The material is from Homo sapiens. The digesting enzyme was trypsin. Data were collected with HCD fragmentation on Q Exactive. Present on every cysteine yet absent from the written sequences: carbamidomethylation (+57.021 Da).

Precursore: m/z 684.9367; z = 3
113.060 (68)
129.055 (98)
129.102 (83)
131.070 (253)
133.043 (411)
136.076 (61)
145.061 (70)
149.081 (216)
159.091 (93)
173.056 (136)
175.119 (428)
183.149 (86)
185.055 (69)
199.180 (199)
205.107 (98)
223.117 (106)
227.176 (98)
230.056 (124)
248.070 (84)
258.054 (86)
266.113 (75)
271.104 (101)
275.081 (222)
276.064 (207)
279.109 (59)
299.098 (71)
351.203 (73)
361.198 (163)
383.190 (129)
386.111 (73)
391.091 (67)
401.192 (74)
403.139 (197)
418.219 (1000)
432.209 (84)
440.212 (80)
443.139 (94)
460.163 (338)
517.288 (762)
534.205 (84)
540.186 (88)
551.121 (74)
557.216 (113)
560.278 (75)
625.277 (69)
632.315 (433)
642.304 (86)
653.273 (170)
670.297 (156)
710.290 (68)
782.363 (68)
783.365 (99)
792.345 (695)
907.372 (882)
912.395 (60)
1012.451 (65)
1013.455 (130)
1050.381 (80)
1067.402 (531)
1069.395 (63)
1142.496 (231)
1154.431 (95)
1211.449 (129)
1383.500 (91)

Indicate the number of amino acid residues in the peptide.
18 residues in total.

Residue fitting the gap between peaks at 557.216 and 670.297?
Peak-to-peak difference 113.081; matches leucine or isoleucine (L/I), residue mass 113.084.

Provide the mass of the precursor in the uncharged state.
(m/z − 1.00728) × 3 = 2051.788 Da.

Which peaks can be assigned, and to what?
[(418.219, "y3"), (907.372, "y7"), (517.288, "y4"), (792.345, "y6"), (1067.402, "y8"), (632.315, "y5"), (175.119, "y1"), (133.043, "a1"), (460.163, "b4"), (275.081, "b2"), (276.064, "int CD"), (403.139, "b3"), (653.273, "b6-NH3"), (361.198, "y2"), (670.297, "b6"), (173.056, "int GD"), (1211.449, "y10"), (383.190, "int PLGD"), (557.216, "b5"), (1154.431, "y9"), (159.091, "imm(W)"), (1383.500, "y12"), (540.186, "b5-NH3"), (642.304, "a6"), (258.054, "b2-NH3"), (248.070, "int SC"), (534.205, "y8^2"), (440.212, "int PLGDG"), (1050.381, "y8-NH3"), (551.121, "int CDCD"), (401.192, "y3-NH3"), (386.111, "b3-NH3"), (145.061, "int GS"), (710.290, "b7-NH3"), (391.091, "int DCD")]

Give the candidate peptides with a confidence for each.
CNQGPLGDGSCDCDVGWR
Match confidence: very strong
Other candidates: none found

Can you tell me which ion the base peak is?
The peak at m/z 418.219 belongs to y3, i.e. the last 3 residues (GWR), charge 1+.